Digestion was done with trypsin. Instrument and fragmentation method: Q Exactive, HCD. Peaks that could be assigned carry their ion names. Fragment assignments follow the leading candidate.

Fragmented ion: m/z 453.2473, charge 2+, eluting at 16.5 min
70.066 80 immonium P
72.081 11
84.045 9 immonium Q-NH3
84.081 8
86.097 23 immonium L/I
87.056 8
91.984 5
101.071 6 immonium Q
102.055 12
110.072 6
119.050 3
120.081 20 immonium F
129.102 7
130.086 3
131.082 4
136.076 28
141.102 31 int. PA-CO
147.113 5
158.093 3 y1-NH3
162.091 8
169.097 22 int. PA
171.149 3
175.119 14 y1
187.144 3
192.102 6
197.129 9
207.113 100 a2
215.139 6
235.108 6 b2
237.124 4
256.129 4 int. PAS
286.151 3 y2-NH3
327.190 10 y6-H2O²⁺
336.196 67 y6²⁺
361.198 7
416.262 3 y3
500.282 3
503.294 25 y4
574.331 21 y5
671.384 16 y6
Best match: SFPASLQR, very strong
Modified residues: none
Bonds covered: 5 of 7
Order not shown by the fragments: S1-F2, L6-Q7